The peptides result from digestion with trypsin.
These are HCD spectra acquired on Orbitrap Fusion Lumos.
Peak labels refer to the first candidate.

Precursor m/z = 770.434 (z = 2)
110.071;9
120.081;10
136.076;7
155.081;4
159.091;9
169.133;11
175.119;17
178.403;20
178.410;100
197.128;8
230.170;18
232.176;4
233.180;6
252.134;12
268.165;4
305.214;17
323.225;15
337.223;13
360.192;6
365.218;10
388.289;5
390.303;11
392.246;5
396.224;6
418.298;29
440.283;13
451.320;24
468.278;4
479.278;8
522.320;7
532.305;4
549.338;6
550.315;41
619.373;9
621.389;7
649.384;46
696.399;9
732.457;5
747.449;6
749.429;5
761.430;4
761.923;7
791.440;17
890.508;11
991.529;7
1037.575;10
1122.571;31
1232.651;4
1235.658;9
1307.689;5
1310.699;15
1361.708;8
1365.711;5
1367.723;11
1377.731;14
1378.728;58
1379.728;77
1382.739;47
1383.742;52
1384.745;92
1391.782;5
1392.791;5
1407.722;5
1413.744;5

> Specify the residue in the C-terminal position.
Residue: arginine (R).

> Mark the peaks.
y1 +R at 175.119; y6 at 749.429; y8 +NQ at 991.529; y9 +M at 1122.571; b1 +[TMTpro]-I at 418.298; b2 +M at 549.338; b4 +NQ at 791.440; b5 +V at 890.508; b6 +F at 1037.575; a1 at 390.303; precursor-H2O++ at 761.430; precursor-NH3++ at 761.923; imm F at 120.081; tag ion at 305.214

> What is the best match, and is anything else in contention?
[TMTpro]-IMNQVFQSLR (99%)

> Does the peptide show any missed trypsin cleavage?
The peptide contains none.

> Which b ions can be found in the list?
b1, b2, b4, b5 and b6.

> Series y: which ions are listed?
y1, y6, y8 and y9.